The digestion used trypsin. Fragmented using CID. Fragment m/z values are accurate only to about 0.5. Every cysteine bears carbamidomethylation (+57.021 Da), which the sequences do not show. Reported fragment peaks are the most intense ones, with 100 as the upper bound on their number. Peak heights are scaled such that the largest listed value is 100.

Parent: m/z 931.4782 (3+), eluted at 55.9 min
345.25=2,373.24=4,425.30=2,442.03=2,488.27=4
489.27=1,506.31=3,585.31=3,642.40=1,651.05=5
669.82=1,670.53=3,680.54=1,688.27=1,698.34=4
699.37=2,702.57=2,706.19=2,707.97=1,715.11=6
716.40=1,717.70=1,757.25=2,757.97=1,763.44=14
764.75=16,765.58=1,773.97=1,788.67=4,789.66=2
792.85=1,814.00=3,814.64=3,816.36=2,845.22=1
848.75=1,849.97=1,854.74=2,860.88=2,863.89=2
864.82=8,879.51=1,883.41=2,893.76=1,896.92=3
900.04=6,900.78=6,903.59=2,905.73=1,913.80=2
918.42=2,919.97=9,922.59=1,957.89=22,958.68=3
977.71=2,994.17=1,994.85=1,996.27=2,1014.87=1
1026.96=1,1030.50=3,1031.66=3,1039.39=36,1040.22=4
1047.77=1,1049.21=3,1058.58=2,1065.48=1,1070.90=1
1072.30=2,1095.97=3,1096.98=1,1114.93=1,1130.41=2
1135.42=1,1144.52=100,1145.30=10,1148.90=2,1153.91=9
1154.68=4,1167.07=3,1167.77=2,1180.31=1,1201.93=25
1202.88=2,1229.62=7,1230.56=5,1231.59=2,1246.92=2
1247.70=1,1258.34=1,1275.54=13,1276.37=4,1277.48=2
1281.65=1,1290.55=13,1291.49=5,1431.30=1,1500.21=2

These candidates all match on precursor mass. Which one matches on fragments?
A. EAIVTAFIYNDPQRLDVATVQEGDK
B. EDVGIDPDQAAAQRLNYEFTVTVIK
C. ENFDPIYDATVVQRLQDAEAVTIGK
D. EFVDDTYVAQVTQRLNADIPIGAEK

C

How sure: 0.99
Fragment matches:
373.24,b3-H2O
488.27,b4-H2O
489.27,b4-H2O iso1
506.31,b4
585.31,b5-H2O
651.05,y12++
698.34,b6-H2O
715.11,y13++
763.44,y21+++
764.75,y14++
814.00,y15++
864.82,y16++
900.04,y17++
903.59,y9
957.89,y18++
1031.66,y10
1039.39,y19++
1144.52,y11 or y21++
1201.93,y22++
1229.62,b22-H2O++
1275.54,y23++